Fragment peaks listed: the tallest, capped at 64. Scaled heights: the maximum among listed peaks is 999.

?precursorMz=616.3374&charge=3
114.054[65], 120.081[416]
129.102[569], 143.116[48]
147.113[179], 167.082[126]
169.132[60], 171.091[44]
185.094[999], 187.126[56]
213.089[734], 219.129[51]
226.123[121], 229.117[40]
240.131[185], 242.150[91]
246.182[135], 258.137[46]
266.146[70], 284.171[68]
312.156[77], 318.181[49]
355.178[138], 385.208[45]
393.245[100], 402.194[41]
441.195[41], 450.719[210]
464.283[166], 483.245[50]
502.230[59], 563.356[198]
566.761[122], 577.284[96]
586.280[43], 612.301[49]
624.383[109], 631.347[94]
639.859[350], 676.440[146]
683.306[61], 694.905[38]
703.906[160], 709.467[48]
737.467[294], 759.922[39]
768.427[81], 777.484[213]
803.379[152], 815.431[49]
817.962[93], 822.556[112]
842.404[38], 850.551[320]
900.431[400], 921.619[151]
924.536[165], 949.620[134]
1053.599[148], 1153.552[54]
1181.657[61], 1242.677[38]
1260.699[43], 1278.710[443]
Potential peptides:
* [Delta:H(2)C(2)]-DAVEKPQEFTIVAFVK [0.90]
Mods: an acetaldehyde adduct on the N-terminus; Theoretical neutral mass: 1845.9877 Da; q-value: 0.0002; Species: Homo sapiens
Annotation:
  114.05 a1
  120.08 F immonium
  129.10 y1-H2O
  147.11 y1
  185.09 a2
  213.09 b2
  229.12 internal VE
  246.18 y2
  312.16 b3
  318.18 internal VAF
  441.20 b4
  464.28 y4
  502.23 internal PQEF
  563.36 y5
  577.28 b10-H2O^2
  586.28 b10^2
  631.35 y11-NH3^2
  639.86 y11^2
  676.44 y6
  694.91 y12-H2O^2
  703.91 y12^2
  768.43 y13^2
  777.48 y7
  817.96 y14^2
  1053.60 y9
  1153.55 b10-H2O
  1181.66 y10
  1260.70 y11-H2O
  1278.71 y11

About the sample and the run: This one is from Homo sapiens. Protease for the digest: trypsin. MS used: Orbitrap Exploris 480.